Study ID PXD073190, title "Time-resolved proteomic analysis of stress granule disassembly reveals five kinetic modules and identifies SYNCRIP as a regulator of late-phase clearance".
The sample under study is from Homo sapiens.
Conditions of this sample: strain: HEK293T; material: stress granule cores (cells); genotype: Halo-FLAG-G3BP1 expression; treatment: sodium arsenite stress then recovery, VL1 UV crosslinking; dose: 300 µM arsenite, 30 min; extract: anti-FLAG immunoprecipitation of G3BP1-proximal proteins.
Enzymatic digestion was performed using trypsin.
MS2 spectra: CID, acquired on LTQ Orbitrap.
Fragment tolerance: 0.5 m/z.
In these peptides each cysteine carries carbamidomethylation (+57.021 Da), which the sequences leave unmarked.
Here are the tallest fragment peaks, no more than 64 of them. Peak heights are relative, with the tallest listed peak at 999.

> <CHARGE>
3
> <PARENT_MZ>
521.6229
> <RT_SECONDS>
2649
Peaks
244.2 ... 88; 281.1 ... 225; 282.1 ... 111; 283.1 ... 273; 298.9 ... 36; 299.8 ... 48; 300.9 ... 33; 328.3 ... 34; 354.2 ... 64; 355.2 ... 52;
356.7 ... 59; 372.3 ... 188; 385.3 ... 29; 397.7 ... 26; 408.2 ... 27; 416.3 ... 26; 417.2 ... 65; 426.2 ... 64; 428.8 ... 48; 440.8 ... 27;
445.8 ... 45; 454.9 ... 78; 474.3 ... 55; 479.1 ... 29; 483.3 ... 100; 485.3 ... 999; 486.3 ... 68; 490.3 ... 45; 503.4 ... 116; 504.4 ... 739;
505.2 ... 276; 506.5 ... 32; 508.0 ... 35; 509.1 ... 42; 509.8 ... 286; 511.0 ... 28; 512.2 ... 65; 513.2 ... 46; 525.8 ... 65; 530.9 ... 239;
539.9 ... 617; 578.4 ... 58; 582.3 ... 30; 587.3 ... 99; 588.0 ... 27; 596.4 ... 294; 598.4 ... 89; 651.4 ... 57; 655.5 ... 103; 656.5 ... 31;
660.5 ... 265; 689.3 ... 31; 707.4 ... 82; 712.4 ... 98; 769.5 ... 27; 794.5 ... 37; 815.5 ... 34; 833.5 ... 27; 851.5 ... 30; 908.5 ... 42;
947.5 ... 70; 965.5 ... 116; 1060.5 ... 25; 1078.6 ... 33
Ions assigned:
* 485.3 = y4
* 539.9 = y9^2+ or b10^2+
* 530.9 = b10-H2O^2+ or y9-H2O^2+
* 486.3 = y4 isotope
Candidate: EGLGKPQPRDRGPR
Match confidence: 95%
Modifications: none
Matched intensity: 27%
Taxon: Homo sapiens
Neutral mass: 1561.847 Da
Order not shown by the fragments: E1-D10, R11-R14